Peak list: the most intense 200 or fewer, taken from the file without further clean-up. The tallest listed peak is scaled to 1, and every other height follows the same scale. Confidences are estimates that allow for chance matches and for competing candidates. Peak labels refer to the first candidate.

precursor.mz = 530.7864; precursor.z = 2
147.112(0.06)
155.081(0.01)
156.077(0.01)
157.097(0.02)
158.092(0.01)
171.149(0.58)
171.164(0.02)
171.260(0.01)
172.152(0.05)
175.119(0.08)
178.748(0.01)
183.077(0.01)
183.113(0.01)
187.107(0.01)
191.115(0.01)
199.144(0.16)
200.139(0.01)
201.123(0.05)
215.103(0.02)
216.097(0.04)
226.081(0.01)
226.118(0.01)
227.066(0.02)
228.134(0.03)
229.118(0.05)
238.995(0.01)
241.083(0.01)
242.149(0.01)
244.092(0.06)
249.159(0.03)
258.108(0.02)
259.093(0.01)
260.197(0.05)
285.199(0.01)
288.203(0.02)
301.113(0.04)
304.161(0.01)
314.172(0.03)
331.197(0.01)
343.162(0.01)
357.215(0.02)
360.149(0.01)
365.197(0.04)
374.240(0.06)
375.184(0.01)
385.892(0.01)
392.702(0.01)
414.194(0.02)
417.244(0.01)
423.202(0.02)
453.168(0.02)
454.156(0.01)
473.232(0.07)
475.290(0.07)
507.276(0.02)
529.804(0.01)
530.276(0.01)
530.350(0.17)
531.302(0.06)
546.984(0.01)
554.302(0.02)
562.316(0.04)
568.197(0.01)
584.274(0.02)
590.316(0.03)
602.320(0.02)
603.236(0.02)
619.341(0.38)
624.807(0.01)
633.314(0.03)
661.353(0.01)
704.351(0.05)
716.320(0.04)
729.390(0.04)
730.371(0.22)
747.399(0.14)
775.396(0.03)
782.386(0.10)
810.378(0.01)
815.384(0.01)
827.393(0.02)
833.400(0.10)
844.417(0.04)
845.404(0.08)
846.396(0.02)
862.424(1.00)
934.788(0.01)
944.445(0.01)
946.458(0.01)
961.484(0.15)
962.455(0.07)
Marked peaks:
y1 +K 147.112
y2 +L 260.197
y3 +N 374.240
y4 +T 475.290
y5 +S 562.316
y6 +G 619.341
y7 +Q 747.399
y8 +D 862.424
y9 +V 961.484
b2 +VV 199.144
b3 +D 314.172
y3-NH3 357.215
y7-H2O 729.390
y7-NH3 730.371
y7-H2O²⁺ 365.197
y8-H2O 844.417
y8-NH3 845.404
y8-NH3²⁺ 423.202
a2 171.149
int. VD-CO 187.107
int. NL-CO 200.139
int. VD 215.103
int. TN 216.097
int. NL 228.134
int. DQ 244.092
int. DQG 301.113
int. VDQ 343.162
int. GSTN 360.149
a2 13C 172.152
Candidates:
1. VVDQGSTNLK	0.99
PTMs: none
Error: +2.1 ppm
Matched intensity: 69%
Bond coverage: 9 of 9
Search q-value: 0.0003
Organism: Homo sapiens
Termini: one end was not made by the enzyme
Residues the ladder does not order: none

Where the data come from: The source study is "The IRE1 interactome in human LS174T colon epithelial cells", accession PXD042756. This one is from Homo sapiens. Conditions of this sample: strain: LS174T; material: colon epithelial cell line. Proteolysis: trypsin. The instrument in this experiment was Q Exactive. The software merged each recognised isotope cluster into one peak at charge 1.